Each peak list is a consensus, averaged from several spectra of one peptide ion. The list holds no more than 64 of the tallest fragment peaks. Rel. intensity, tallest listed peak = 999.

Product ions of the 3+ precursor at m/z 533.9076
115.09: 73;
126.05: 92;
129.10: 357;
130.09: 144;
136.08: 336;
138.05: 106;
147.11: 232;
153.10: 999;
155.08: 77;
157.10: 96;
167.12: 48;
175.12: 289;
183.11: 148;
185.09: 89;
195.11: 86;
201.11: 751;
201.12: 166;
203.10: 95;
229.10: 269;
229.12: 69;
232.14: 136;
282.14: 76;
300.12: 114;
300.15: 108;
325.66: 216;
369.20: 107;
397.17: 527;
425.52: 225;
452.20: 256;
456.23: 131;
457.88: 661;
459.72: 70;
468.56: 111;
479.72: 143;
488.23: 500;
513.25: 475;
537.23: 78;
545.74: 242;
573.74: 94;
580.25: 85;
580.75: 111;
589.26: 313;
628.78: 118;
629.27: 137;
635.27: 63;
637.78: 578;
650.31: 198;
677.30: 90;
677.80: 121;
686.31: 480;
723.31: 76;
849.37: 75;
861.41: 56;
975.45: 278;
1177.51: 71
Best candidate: PMPPSN(deam)GGPNHGSHGR
Confidence: 99%
Close rivals: none found
Modifications: deamidation on N6 | Chemical formula: C65H98N24O22S | Monoisotopic mass: 1598.7008 Da | Share of listed intensity explained: 69% | Bond coverage: 13 of 15 | Order taken from the database: P1-M2, P9-N10
Fragment matches: {"155.08": "internal-GP", "157.10": "internal-PS-CO", "167.12": "internal-PP-CO", "175.12": "y1", "185.09": "internal-PS", "195.11": "internal-PP", "201.11": "a2", "229.10": "b2", "232.14": "y2", "282.14": "internal-PPS", "300.12": "internal-PSN(deam)", "325.66": "y6(2+)", "369.20": "y3", "397.17": "internal-PPSN(deam)", "425.52": "y13(3+)", "456.23": "y4", "457.88": "y14(3+)", "459.72": "y9(2+)", "479.72": "y10-NH3(2+)", "488.23": "y10(2+)", "513.25": "y5", "537.23": "y11-NH3(2+)", "545.74": "y11(2+)", "580.25": "y12-H2O(2+)", "580.75": "y12-NH3(2+)", "589.26": "y12(2+)", "628.78": "y13-H2O(2+)", "629.27": "y13-NH3(2+)", "637.78": "y13(2+)", "650.31": "y6", "677.30": "y14-H2O(2+)", "677.80": "y14-NH3(2+)", "686.31": "y14(2+)", "861.41": "y8", "975.45": "y10", "1177.51": "y12"}

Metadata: The origin of the sample is Escherichia coli. Method used for fragmentation: HCD.